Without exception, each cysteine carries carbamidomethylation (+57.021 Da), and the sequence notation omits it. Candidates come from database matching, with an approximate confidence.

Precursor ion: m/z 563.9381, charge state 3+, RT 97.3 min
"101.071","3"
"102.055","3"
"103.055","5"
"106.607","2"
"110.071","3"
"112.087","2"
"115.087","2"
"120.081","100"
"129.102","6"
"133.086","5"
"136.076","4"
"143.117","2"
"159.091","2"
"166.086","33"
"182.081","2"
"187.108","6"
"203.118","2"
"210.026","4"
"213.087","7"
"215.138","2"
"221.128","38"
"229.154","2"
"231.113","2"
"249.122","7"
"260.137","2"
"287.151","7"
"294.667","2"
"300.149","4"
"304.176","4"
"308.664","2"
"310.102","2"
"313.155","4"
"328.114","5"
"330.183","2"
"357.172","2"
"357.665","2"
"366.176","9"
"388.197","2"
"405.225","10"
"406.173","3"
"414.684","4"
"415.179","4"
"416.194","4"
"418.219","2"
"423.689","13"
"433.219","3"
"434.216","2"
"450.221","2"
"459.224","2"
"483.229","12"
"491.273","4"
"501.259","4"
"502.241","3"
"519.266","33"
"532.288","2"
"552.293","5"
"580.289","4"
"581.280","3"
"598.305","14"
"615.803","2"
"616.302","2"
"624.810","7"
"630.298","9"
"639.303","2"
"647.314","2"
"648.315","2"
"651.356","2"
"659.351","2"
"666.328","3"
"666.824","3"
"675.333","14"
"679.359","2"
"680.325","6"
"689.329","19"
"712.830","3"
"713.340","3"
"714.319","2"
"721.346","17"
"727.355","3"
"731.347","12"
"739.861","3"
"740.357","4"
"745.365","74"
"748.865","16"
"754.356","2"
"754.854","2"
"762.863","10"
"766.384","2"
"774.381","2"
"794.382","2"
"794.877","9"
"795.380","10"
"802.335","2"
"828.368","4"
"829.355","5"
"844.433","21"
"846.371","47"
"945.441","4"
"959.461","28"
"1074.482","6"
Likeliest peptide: TFRNPDDVFREFF
ID confidence: confident, 99%
Theoretical neutral mass: 1688.7947 Da; Error: -1.3 ppm; Share of listed intensity explained: 79%; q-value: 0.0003; Order not fixed by the main ion series: F9-R10
Peak annotations:
m/z 102.055: imm(E)
m/z 112.087: imm(R-NH3)
m/z 120.081: imm(F)
m/z 166.086: y1
m/z 203.118: b3++
m/z 213.087: int PD
m/z 221.128: a2
m/z 231.113: b2-H2O
m/z 249.122: b2
m/z 260.137: b4++
m/z 300.149: b5-NH3++
m/z 304.176: int FR
m/z 308.664: b5++
m/z 313.155: y2
m/z 328.114: int PDD
m/z 357.172: b6-H2O++
m/z 357.665: b6-NH3++
m/z 366.176: b6++
m/z 388.197: b3-NH3
m/z 405.225: b3
m/z 414.684: b7-H2O++
m/z 415.179: b7-NH3++
m/z 418.219: int FRN
m/z 423.689: b7++
m/z 433.219: int FRE
m/z 483.229: int RNPD
m/z 491.273: a4
m/z 501.259: b4-H2O
m/z 502.241: b4-NH3
m/z 519.266: b4
m/z 532.288: int VFRE
m/z 580.289: y4-H2O
m/z 615.803: b10-H2O++
m/z 616.302: b10-H2O++ isotope
m/z 624.810: b10++
m/z 680.325: b11-H2O++
m/z 689.329: b11++
m/z 712.830: y11-NH3++
m/z 713.340: b6-H2O
m/z 714.319: b6-NH3
m/z 721.346: y11++
m/z 727.355: y5-H2O
m/z 731.347: b6
m/z 745.365: y5
m/z 754.356: b12-NH3++
m/z 754.854: b12-NH3++ isotope
m/z 762.863: b12++
m/z 794.877: y12++
m/z 795.380: y12++ isotope
m/z 828.368: b7-H2O
m/z 844.433: y6
m/z 846.371: b7
m/z 945.441: b8
m/z 959.461: y7
m/z 1074.482: y8

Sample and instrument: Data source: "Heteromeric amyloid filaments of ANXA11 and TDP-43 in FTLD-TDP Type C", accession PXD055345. The sample is from Homo sapiens. Recorded for this sample: material: prefrontal cortex, sarkosyl-insoluble filament extract; clinical group: FTLD-TDP type C; extract: sarkosyl-insoluble, chymotrypsin digest; fraction: 1. The proteins had been digested by chymotrypsin. Recorded with HCD fragmentation (instrument: Q Exactive Plus).